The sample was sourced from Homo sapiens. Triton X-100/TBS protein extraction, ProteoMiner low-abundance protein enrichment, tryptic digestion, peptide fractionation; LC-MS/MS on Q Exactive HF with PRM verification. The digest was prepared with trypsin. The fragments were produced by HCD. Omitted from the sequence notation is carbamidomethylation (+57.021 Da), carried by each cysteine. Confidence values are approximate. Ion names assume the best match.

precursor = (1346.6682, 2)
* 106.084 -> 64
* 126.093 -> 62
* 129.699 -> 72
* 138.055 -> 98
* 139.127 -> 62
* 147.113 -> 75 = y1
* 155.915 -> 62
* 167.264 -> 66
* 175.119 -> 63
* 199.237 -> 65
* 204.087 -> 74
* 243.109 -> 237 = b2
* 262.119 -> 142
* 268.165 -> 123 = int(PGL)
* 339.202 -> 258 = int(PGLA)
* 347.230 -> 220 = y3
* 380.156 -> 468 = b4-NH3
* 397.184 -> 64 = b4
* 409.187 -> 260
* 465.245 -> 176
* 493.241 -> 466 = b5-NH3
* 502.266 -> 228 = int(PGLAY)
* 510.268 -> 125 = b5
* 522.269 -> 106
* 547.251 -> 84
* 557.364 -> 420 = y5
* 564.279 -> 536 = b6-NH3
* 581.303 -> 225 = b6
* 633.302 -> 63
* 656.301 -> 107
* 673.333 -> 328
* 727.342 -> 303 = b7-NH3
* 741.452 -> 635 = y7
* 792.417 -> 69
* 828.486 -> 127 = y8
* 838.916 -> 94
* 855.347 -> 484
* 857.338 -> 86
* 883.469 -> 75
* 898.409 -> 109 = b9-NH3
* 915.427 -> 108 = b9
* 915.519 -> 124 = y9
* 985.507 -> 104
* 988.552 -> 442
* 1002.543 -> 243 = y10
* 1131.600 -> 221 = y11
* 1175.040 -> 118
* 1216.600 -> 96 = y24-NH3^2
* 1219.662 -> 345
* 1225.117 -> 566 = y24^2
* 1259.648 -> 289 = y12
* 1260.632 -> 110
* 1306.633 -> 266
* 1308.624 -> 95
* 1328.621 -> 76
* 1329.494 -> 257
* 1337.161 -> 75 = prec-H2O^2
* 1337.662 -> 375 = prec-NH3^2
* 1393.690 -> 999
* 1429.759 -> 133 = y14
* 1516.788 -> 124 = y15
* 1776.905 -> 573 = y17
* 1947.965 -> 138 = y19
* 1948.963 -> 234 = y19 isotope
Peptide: QNPGLAYGNPYSGIQESSSPSPLSIK with an M+1 precursor
Confidence in the match: good
Chemical formula: C118H183N31O41; Monoisotopic mass: 2690.3188 Da; Matched intensity: 59%; Backbone bonds with an ion: 17 of 25; From protein: Calcium-binding and coiled-coil domain-containing protein 2 (CALCOCO2, Q13137); Taxon: Homo sapiens; Measured neutral mass: 2691.322 Da (M+1 peak); Residues the ladder does not order: Q1-N2, P3-G4, G8-N9, P10-Y11, G13-I14, P20-S21, P22-L23, S24-I25